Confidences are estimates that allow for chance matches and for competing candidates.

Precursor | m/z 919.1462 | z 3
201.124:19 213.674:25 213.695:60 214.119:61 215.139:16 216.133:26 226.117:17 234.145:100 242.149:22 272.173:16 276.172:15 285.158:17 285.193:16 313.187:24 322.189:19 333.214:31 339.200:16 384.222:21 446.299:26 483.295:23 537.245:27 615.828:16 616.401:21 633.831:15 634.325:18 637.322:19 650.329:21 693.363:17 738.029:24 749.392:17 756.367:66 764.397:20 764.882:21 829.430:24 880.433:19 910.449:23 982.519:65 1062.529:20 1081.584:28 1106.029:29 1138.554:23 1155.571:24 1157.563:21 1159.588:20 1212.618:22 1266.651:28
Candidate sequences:
1. KFDIYRDVTQFNFVDNHAVLVSK [90%]
Modified residues: none; Chemical formula: C127H191N33O36; Precursor error: +1.4 ppm; Matched intensity: 40%; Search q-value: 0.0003; Protein match: Transglutaminase-like domain-containing protein (DPMN_165243, A0A9D4EVQ6)
Assigned peaks: 215.139 y4-NH3 2+, 216.133 y2-H2O, 234.145 y2, 276.172 b2, 333.214 y3, 446.299 y4, 537.245 int(QFNF), 616.401 y6, 633.831 b10 2+, 650.329 b5-NH3, 764.397 b12 2+, 982.519 y9, 1081.584 y10, 1106.029 b18 2+, 1155.571 b19 2+, 1266.651 b10

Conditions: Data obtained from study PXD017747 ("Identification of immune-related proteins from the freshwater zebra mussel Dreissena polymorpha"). The sample was taken from Dreissena polymorpha. Proteins were digested with trypsin. Acquisition was done on Q Exactive HF.